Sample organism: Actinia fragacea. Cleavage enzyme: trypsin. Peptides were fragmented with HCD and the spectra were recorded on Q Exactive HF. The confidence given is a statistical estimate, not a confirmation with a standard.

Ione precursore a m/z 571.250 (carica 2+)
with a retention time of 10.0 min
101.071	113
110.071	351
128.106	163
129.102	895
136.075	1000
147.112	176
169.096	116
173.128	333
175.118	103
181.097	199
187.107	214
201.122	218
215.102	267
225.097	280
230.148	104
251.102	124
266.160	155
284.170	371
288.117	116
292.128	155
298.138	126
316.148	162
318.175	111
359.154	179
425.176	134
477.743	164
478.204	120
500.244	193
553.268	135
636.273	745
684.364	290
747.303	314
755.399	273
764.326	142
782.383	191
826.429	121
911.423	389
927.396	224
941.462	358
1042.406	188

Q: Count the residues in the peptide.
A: A total of 10 residues.

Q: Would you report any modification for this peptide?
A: Yes (carbamidomethylation on C7).

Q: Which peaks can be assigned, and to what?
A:
ion	m/z
Q immonium	101.071
y1-H2O	129.102
Y immonium	136.075
y1	147.112
a2	187.107
b2	215.102
y3	318.175
y4	478.204
y6	636.273
y7-NH3	747.303
y7	764.326
y8	927.396

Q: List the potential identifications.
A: VDYQGTC[Carbamidomethyl]GNK
Estimated confidence: 99%
Next best: nothing close

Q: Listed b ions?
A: b2.

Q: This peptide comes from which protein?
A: Integrin beta (LOC116295643, A0A6P8I3A9, Actinia tenebrosa), residues 376 to 385.

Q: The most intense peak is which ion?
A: The peak at m/z 136.075 is the ion Y immonium, which here means the immonium ion of tyrosine.